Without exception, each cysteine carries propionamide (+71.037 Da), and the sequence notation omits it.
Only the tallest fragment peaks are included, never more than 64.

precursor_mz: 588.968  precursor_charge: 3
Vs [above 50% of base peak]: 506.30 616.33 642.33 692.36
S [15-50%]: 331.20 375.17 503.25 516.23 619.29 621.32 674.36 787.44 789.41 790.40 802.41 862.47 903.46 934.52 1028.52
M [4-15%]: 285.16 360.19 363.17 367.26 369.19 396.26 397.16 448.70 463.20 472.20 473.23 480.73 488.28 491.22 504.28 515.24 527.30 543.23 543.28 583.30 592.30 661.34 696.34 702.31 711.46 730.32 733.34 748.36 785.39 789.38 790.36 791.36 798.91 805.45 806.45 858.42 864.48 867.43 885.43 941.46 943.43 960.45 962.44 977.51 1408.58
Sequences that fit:
#1 GLKPMDFNGLADPYVK (near certain)
Modified residues: none
Elemental formula: C81H125N19O23S
Calculated monoisotopic mass: 1763.8916 Da
Explained intensity: 49%
Precursor neutral mass: 1763.882 Da
Fragment matches: int(NGL) 285.16, int(PYV) 360.19, b4 396.26, b9++ 480.73, y4-H2O 488.28, y4 506.30, b5 527.30, prec-NH3+++ 583.30, y5 621.32, b6 642.33, y6-H2O 674.36, y6 692.36, y7-H2O 787.44, y14-NH3++ 789.38, b7 789.41, y7 805.45, y8 862.47, b8-H2O 885.43, b9-NH3 943.43, b9 960.45

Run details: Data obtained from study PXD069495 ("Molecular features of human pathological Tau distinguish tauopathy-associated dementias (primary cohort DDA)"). The sample material stems from Homo sapiens. Experimental condition: material: cerebral cortex; clinical group: chronic traumatic encephalopathy; extract: sarkosyl-insoluble fraction. The digest was prepared with trypsin. These spectra were measured on timsTOF Pro.